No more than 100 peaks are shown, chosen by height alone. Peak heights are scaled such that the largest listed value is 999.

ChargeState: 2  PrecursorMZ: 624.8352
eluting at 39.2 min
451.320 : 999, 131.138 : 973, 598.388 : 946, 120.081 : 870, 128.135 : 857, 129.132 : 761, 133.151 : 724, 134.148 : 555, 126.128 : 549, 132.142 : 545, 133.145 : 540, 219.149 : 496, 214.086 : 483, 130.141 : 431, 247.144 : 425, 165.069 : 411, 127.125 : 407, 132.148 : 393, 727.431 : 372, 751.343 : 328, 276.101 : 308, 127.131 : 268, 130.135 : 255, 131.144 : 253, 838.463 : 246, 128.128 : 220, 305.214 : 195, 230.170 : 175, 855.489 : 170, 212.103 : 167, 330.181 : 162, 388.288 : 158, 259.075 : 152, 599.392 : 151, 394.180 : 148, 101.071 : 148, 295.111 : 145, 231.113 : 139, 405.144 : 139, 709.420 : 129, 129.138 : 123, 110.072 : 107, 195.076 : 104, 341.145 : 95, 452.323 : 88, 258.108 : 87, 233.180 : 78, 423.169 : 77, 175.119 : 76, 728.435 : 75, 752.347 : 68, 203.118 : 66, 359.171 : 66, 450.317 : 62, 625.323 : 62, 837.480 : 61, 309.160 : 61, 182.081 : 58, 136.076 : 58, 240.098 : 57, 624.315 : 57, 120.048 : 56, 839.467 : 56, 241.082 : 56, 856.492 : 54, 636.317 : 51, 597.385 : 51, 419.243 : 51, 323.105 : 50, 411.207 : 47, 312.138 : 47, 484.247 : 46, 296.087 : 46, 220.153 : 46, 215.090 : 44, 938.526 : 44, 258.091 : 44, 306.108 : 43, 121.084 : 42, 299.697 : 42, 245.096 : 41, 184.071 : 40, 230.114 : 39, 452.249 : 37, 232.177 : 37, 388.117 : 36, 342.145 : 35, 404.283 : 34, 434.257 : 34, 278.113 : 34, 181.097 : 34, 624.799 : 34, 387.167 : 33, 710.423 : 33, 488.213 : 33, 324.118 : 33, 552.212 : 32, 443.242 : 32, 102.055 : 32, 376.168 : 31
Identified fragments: 101.071 immonium Q; 102.055 immonium E; 120.081 immonium F; 121.084 immonium F iso1; 126.128 reporter; 127.125 reporter; 127.131 reporter; 128.128 reporter; 128.135 reporter; 129.132 reporter; 129.138 reporter; 130.135 reporter; 130.141 reporter; 131.138 reporter; 131.144 reporter; 132.142 reporter; 132.148 reporter; 133.145 reporter; 133.151 reporter; 134.148 reporter; 219.149 a2; 220.153 a2 iso1; 230.114 internal-QE-CO; 240.098 internal-QE-H2O; 247.144 b2; 258.108 internal-QE; 276.101 internal-M(+15.99)Q; 295.111 internal-FM(+15.99); 305.214 tag ion; 330.181 b3-CH4SO; 376.168 b3-H2O; 394.180 b3; 405.144 internal-M(+15.99)QE; 419.243 y4-H2O 2+; 423.169 internal-FM(+15.99)Q; 451.320 y1; 452.323 y1 iso1; 552.212 internal-FM(+15.99)QE; 598.388 y2; 599.392 y2 iso1; 709.420 y3-H2O; 710.423 y3-H2O iso1; 727.431 y3; 728.435 y3 iso1; 837.480 y4-H2O; 838.463 y4-NH3; 839.467 y4-NH3 iso1; 855.489 y4; 856.492 y4 iso1; 938.526 y5-CH4SO
Peptide: VFM(+15.99)QEFK(+304.21) (prob. 99%)
Modified residues: oxidation on M3 and a TMTpro tag on K7
Formula: C52[13C]7H90N10[15N]2O15S
Monoisotopic mass: 1247.6545 Da
Mass error: +1.1 ppm
Explained intensity: 78%
From protein: Actin-related protein 2/3 complex subunit 2 (ARPC2, O15144)
Taxon: Homo sapiens
Observed mass: 1247.656 Da

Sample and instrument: Organism: Homo sapiens. Sample conditions: strain: PC3; fraction: 12. Peptides were produced with trypsin as the protease. Setup: Q Exactive, HCD.